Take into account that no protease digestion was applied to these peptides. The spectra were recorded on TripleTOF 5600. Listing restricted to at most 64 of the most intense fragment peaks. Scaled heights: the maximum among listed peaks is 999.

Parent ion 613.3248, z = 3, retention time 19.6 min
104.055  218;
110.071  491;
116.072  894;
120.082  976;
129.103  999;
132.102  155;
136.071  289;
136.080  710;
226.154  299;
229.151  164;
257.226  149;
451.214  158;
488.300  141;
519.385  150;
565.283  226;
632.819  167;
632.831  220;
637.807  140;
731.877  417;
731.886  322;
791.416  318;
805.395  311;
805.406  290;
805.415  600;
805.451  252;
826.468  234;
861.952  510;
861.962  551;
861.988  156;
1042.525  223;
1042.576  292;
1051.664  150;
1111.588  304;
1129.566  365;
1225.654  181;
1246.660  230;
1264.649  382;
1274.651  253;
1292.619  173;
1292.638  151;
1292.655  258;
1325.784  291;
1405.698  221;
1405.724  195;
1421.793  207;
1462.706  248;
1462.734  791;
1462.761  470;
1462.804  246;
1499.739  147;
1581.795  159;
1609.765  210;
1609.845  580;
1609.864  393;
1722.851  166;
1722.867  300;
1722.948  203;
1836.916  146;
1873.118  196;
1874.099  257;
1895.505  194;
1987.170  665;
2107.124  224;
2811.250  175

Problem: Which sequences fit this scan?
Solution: RKLQHYTDSYLGFLP
Match probability: 0.98

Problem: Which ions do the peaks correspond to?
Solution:
| m/z | ion |
|---|---|
| 116.072 | y1+ |
| 229.151 | y2+ |
| 826.468 | b6+ |
| 1042.525 | b8+ |
| 1129.566 | b9+ |
| 565.283 | b9++ |
| 1292.638 | b10+ |
| 1405.724 | b11+ |
| 1462.734 | b12+ |
| 731.877 | b12++ |
| 1609.845 | b13+ |
| 805.406 | b13++ |
| 1722.867 | b14+ |
| 861.952 | b14++ |
| 1111.588 | b9-H2O+ |
| 1274.651 | b10-H2O+ |
| 637.807 | b10-H2O++ |
| 1264.649 | a10+ |
| 1581.795 | a13+ |
| 110.071 | imm(H) |
| 120.082 | imm(F) |

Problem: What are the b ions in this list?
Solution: b6, b8, b9, b10, b11, b12, b13 and b14.

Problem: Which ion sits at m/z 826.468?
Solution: m/z 826.468 corresponds to b6+, i.e. the first 6 residues (RKLQHY), charge 1+.

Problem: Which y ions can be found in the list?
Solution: y1 and y2.

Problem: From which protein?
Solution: N-acetylglucosamine-1-phosphotransferase subunits alpha/beta (GNPTAB, Q3T906), residues 879 to 893.